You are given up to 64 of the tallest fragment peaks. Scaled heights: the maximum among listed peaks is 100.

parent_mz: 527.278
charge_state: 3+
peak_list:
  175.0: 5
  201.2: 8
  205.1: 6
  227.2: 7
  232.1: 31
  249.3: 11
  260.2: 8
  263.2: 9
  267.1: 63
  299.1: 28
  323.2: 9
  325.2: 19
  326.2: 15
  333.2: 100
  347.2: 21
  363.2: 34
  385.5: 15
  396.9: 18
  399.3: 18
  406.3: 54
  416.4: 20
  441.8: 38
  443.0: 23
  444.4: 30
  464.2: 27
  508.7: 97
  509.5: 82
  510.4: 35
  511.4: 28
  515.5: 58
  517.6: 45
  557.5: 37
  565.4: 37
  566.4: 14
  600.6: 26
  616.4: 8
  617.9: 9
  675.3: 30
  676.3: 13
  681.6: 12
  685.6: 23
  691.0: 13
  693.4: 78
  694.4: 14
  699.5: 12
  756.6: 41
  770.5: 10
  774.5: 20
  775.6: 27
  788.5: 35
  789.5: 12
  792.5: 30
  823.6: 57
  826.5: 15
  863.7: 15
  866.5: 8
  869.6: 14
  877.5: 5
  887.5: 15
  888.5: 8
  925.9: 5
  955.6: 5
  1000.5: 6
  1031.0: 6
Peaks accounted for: 201.2 b(2), 260.2 a(3), 347.2 y(6)++, 363.2 y(3), 396.9 y(7)++, 399.3 b(4)-NH3, 416.4 b(4), 444.4 b(9)++, 464.2 y(4), 508.7 b(10)++, 565.4 y(5), 566.4 y(5) 13C, 600.6 b(12)-H2O++, 616.4 b(6), 693.4 y(6), 694.4 y(6) 13C, 788.5 b(8), 789.5 b(8) 13C, 792.5 y(7), 863.7 y(8), 887.5 b(9), 888.5 b(9) 13C
Peptide matches:
* ISSQISTAVQTTSEK - 99%
Monoisotopic mass: 1578.8101 Da | Explained intensity: 35% | Backbone bonds with an ion: 9 of 14 | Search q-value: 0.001 | Neutral mass: 1578.812 Da | Order not fixed by the main ion series: I1-S2, S3-Q4, I5-S6, S13-K15

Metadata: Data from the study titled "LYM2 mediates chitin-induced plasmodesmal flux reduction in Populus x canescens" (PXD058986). Species sampled: Populus tremula x Populus alba. The study asks whether poplar LYM2 paralogs and PcLYM2-2 splice variants are made as proteins and bind chitin. Leaf protein extracts of soil-grown grey poplar were enriched on chitin magnetic beads, and the pull-downs were separated by SDS-PAGE, digested in-gel and analysed by LC-MS/MS; there is no control group. Sample conditions: strain: INRA 717-1B4; material: leaf; extract: chitin bead affinity pull-down, SDS-PAGE gel slice in-gel tryptic digest. Protease used: trypsin. Acquisition instrument: LTQ Orbitrap Velos. Fragment m/z values are accurate only to about 0.5.